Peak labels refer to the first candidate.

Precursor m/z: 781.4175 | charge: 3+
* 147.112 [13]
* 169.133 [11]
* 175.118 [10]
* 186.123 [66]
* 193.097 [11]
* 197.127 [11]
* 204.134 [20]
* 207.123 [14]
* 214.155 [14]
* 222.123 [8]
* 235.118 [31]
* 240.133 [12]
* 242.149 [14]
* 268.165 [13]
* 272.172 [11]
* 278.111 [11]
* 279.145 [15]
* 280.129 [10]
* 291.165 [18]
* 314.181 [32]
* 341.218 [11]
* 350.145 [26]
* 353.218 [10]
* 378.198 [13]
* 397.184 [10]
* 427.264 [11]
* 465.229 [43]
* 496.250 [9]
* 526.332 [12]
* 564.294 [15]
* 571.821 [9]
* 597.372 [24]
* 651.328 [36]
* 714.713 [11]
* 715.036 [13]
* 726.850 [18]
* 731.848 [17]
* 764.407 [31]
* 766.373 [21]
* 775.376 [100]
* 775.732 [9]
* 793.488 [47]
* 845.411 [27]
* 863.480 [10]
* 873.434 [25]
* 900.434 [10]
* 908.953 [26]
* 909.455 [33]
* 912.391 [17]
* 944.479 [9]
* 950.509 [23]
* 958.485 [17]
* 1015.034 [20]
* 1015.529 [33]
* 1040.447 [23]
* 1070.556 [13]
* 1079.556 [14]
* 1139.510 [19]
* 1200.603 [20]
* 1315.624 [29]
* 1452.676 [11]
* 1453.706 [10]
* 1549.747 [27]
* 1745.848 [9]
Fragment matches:
147.112  y1 +K
204.134  y2 +G
291.165  y3 +S
378.198  y4 +S
465.229  y5 +S
564.294  y6 +V
651.328  y7 +S
764.407  y8 +L
863.480  y9 +V
950.509  y10 +S
1200.603  y12 +SY
1315.624  y13 +D
1452.676  y14 +H
726.850  y14^2+
1549.747  y15 +P
775.376  y15^2+
1745.848  y17 +PV
873.434  y17^2+
908.953  y18^2+ +A
958.485  y19^2+ +V
1015.034  y20^2+ +I
186.123  b1 +(+57.02)-K
314.181  b2 +Q
427.264  b3 +I
526.332  b4 +V
597.372  b5 +A
793.488  b7 +PV
571.821  b10^2+ +PHD
766.373  y15-H2O^2+
900.434  y18-NH3^2+
1070.556  y21-NH3^2+
775.732  parent-NH3^3+
169.133  internal-PV-CO
197.127  internal-PV
207.123  internal-PH-CO
214.155  internal-QI-CO
235.118  internal-PH
242.149  internal-QI
268.165  internal-VAP
341.218  internal-QIV
350.145  internal-PHD
909.455  y18^2+ isotope
1015.529  y20^2+ isotope
Likeliest peptide: (+57.02)-KQIVAPVPHDSYSVLSVSSSGK [favoured, 80%]; alternatively K(+57.02)QIVAPVPHDSYSVLSVSSSGK [outside chance, 10%]
These differ only in where the modification sits.
Precursor neutral mass: 2341.231 Da

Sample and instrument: This sample is of Arabidopsis thaliana origin. Proteins were digested with trypsin.